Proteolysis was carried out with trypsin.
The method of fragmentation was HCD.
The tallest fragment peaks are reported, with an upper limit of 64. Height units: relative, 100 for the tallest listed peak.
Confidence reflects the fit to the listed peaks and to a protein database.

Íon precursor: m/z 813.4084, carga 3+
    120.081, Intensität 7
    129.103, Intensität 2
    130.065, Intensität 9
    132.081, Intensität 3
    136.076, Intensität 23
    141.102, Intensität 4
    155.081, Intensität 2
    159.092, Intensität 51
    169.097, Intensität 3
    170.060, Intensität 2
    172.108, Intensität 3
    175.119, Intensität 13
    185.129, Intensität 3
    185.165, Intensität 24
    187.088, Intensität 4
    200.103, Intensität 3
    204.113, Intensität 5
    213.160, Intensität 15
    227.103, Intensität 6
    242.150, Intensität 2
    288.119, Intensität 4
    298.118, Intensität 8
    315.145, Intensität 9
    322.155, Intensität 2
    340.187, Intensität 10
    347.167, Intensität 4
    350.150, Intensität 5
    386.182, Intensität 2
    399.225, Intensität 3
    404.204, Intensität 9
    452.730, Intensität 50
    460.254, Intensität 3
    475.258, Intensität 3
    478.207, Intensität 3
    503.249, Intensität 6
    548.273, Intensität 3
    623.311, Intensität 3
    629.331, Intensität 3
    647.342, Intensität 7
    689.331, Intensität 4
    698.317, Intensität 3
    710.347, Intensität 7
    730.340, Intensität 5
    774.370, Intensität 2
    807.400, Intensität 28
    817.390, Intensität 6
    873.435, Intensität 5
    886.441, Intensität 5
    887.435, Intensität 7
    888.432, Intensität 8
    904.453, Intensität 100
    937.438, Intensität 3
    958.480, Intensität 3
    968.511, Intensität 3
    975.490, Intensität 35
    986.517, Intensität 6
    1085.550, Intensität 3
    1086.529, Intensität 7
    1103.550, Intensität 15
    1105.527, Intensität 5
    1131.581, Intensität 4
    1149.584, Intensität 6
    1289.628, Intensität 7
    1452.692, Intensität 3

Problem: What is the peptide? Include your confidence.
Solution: LVADTFPELYWQAPPSYLGDR (prob. 0.99)

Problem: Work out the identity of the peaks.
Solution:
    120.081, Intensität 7 imm F
    129.103, Intensität 2 unknown
    130.065, Intensität 9 unknown
    132.081, Intensität 3 unknown
    136.076, Intensität 23 imm Y
    141.102, Intensität 4 int(AP-28)
    155.081, Intensität 2 unknown
    159.092, Intensität 51 imm W
    169.097, Intensität 3 int(AP)
    170.060, Intensität 2 unknown
    172.108, Intensität 3 int(QA-28)
    175.119, Intensität 13 y1
    185.129, Intensität 3 unknown
    185.165, Intensität 24 a2
    187.088, Intensität 4 unknown
    200.103, Intensität 3 int(QA)
    204.113, Intensität 5 unknown
    213.160, Intensität 15 b2
    227.103, Intensität 6 int(PE)
    242.150, Intensität 2 unknown
    288.119, Intensität 4 int(ADT)
    298.118, Intensität 8 unknown
    315.145, Intensität 9 int(WQ)
    322.155, Intensität 2 int(YW-28)
    340.187, Intensität 10 int(PEL)
    347.167, Intensität 4 y3
    350.150, Intensität 5 int(YW)
    386.182, Intensität 2 int(WQA)
    399.225, Intensität 3 b4
    404.204, Intensität 9 y7^2
    452.730, Intensität 50 y8^2
    460.254, Intensität 3 y4
    475.258, Intensität 3 unknown
    478.207, Intensität 3 int(YWQ)
    503.249, Intensität 6 int(PELY)
    548.273, Intensität 3 unknown
    623.311, Intensität 3 y5
    629.331, Intensität 3 b6-18
    647.342, Intensität 7 b6
    689.331, Intensität 4 int(PELYW)
    698.317, Intensität 3 unknown
    710.347, Intensität 7 y6
    730.340, Intensität 5 unknown
    774.370, Intensität 2 unknown
    807.400, Intensität 28 y7
    817.390, Intensität 6 int(PELYWQ)
    873.435, Intensität 5 b8
    886.441, Intensität 5 y8-18
    887.435, Intensität 7 unknown
    888.432, Intensität 8 unknown
    904.453, Intensität 100 y8
    937.438, Intensität 3 unknown
    958.480, Intensität 3 unknown
    968.511, Intensität 3 b9-18
    975.490, Intensität 35 y9
    986.517, Intensität 6 b9
    1085.550, Intensität 3 unknown
    1086.529, Intensität 7 y10-17
    1103.550, Intensität 15 y10
    1105.527, Intensität 5 unknown
    1131.581, Intensität 4 b10-18
    1149.584, Intensität 6 b10
    1289.628, Intensität 7 y11
    1452.692, Intensität 3 y12